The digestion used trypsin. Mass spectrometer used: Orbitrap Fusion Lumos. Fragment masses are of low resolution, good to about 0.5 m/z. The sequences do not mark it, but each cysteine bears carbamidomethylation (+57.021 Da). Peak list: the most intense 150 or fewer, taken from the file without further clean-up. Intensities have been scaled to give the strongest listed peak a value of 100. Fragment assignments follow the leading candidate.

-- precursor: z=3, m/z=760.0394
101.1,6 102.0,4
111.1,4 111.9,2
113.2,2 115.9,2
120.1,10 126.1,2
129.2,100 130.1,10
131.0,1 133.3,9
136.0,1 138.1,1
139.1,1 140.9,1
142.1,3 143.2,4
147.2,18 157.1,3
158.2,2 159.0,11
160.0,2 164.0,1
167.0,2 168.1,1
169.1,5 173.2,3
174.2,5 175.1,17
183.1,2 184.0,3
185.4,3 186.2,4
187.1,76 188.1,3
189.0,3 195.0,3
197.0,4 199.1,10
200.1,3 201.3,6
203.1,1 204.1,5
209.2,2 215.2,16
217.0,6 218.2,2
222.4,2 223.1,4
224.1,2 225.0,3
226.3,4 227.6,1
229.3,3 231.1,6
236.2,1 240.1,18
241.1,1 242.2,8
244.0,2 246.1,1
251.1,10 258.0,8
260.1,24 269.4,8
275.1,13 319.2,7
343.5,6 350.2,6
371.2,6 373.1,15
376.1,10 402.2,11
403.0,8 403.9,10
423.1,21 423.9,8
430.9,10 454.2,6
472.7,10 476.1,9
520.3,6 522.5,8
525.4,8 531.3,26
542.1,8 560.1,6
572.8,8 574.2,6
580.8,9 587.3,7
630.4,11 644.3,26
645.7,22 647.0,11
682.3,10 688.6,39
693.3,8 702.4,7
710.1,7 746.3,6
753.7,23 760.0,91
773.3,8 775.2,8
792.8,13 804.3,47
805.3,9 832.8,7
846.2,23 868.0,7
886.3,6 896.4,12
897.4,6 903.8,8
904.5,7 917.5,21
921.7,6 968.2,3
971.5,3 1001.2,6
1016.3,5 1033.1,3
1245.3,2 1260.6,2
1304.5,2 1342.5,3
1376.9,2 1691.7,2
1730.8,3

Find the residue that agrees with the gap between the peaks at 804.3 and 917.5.
The separation is 113.2, consistent with leucine or isoleucine (L/I) at residue mass 113.1.

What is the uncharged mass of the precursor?
The m/z less the proton mass (1.00728), all multiplied by 3, is 2277.096 Da.

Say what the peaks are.
y(1) (175.1), y(3) (402.2), y(4) (531.3), y(5) (644.3), y(6) (804.3), y(7) (917.5), y(9)++ (580.8), y(10)++ (645.7), y(10)+++ (430.9), y(12)++ (753.7), y(13) (1691.7), y(13)++ (846.2), y(14)++ (903.8), b(2) (215.2), b(5) (587.3), b(6) (773.3), y(1)-H2O (157.1), b(4)-H2O (454.2), b(8)-H2O (971.5), b(14)-NH3 (1730.8), a(2) (187.1), y(11)++ or y(16)+++ (688.6), immonium W (159.0), y(6) iso1 (805.3)

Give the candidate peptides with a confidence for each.
TLKEDWESEKDLCLENLR
How sure: 99%

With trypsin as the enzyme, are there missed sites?
2 skipped, after K3 and K10.

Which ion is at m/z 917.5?
The m/z 917.5 peak is y(7), meaning the last 7 residues (LCLENLR), charge 1+.

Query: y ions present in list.
y1, y3, y4, y5, y6, y7, y9, y10, y12, y13 and y14.